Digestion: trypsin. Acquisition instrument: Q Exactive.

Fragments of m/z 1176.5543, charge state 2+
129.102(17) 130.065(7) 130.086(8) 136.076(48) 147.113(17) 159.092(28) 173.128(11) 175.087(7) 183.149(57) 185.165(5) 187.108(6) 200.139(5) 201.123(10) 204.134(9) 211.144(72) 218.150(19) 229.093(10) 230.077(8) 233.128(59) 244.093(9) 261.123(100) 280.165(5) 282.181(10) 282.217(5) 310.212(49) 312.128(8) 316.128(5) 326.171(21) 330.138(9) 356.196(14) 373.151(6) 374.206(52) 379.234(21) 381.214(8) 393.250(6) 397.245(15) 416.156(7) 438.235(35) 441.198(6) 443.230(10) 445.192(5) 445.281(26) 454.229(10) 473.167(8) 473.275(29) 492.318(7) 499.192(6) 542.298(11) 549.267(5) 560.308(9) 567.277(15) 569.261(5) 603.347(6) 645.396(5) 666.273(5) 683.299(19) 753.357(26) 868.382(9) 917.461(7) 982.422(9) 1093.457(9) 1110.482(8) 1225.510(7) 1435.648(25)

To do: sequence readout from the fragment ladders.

The uncharged mass of the precursor at m/z 1176.5543 (2+) is 2351.094 Da.

y ions, from the C-terminus, starting at water plus a proton (19.018):
y1 147.113: +128.095 = K
y2 218.150: +71.037 = A
y3 381.214: +163.064 = Y
y4 438.235: +57.021 = G
y5 567.277: +129.042 = E
y6 753.357: +186.080 = W
y7 868.382: +115.025 = D
y8 982.422: +114.040 = N
y9 1110.482: +128.060 = Q
y10 1225.510: +115.028 = D
y12 1435.648: +210.138 = possibly L/I + P (order not shown)
Subtract the last y ion from the whole peptide (MH+): 916.45 = a gap of unknown composition

The b ladder begins at 1.007 (a proton) and is read from the N-terminus:
b2 261.123: +260.116 = possibly L/I + M(+15.99), or P + Y (order not shown)
b3 374.206: +113.083 = L/I
b4 473.275: +99.069 = V
b5 560.308: +87.033 = S
b 917.461: +357.153 = a gap of unknown composition

Putting the steps together: [260.116 Da]LVS[357.153 Da][210.138 Da]DQNDWEGYAK. This is not a full sequence. Each L may be isoleucine.

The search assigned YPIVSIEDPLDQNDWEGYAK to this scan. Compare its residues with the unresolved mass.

260.116 = YP (calculated 260.116)
357.153 = IED (calculated 357.154)
210.138 = PL (calculated 210.137)
Calculated mass 2351.096 Da; observed 2351.094 Da.

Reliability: 99%
Peak annotations:
- 261.12: b2
- 211.14: PI internal
- 233.13: a2
- 183.15: PI-CO internal
- 374.21: b3
- 310.21: PIV internal
- 136.08: imm. Y
- 438.24: y4
- 473.28: b4
- 159.09: imm. W
- 445.28: a4
- 753.36: y6
- 1435.65: y12
- 326.17: DPL internal
- 218.15: y2
- 683.30: PLDQND internal
- 147.11: y1
- 129.10: y1-H2O
- 397.25: PIVS internal
- 567.28: y5
- 356.20: b3-H2O
- 542.30: b5-H2O
- 454.23: PLDQ internal
- 201.12: y2-NH3
- 560.31: b5
- 868.38: y7
- 982.42: y8
- 1093.46: y9-NH3
- 244.09: DQ internal
- 130.09: y1-NH3
- 1110.48: y9
- 381.21: y3
- 230.08: ND internal
- 1225.51: y10
- 416.16: NDW internal
- 917.46: b8
- 441.20: DPLD internal
- 187.11: VS internal
- 373.15: WEG internal
- 445.19: SIED internal
- 316.13: WE internal
- 549.27: y5-H2O
- 200.14: y2-H2O